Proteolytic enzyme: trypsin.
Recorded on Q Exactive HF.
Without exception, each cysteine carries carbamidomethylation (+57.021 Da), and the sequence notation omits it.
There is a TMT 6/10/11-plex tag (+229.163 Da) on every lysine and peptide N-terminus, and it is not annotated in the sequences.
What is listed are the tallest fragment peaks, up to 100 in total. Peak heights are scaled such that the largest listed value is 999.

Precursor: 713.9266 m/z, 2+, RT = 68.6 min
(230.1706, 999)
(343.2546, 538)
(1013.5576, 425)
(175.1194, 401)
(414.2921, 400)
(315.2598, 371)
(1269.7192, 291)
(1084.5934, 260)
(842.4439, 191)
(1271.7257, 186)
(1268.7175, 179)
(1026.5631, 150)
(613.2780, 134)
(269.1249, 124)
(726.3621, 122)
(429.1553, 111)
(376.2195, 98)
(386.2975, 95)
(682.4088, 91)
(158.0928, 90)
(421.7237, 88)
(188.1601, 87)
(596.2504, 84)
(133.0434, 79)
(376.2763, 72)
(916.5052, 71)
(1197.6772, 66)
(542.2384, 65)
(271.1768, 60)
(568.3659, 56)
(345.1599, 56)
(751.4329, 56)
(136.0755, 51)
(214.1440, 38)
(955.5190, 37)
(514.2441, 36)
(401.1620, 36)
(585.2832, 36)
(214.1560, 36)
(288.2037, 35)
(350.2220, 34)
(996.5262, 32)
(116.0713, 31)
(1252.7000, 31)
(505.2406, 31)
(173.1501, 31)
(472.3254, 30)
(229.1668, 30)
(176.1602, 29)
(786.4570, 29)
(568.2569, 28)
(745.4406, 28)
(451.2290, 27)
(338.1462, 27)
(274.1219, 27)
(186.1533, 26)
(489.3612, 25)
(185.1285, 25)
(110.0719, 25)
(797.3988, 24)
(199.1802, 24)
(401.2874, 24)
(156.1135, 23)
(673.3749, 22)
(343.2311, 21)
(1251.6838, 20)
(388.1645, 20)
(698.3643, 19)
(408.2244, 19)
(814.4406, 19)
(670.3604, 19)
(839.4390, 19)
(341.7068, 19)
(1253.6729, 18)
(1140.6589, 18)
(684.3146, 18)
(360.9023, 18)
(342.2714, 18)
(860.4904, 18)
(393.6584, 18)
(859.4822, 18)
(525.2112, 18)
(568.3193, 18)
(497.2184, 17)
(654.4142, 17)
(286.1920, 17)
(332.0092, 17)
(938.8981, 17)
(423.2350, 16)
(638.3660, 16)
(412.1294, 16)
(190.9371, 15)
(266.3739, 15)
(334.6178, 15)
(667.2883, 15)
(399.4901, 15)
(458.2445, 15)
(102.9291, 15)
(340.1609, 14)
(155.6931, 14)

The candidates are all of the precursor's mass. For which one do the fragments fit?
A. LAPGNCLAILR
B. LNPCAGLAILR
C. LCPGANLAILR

Select A (LAPGNCLAILR). In terms of matched b and y ions, the counts are 16 for A, 9 for B and 9 for C.

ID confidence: near certain, 99%
Ion assignments:
175.1194: y1
288.2037: y2
401.2874: y3
472.3254: y4
745.4406: y6
859.4822: y7
916.5052: y8
1013.5576: y9
1084.5934: y10
343.2546: b1
414.2921: b2
568.3659: b4
682.4088: b5
842.4439: b6
955.5190: b7
1026.5631: b8
158.0928: y1-NH3
271.1768: y2-NH3
996.5262: y9-NH3
315.2598: a1
386.2975: a2
654.4142: a5
814.4406: a6
185.1285: int(LA)
269.1249: int(PGN)
274.1219: int(CL)
340.1609: int(APGN)
345.1599: int(CLA)
388.1645: int(NCL)
429.1553: int(PGNC)
458.2445: int(CLAI)
542.2384: int(PGNCL)
613.2780: int(PGNCLA)
133.0434: imm C(cam)
230.1706: intact tag
860.4904: y7 iso1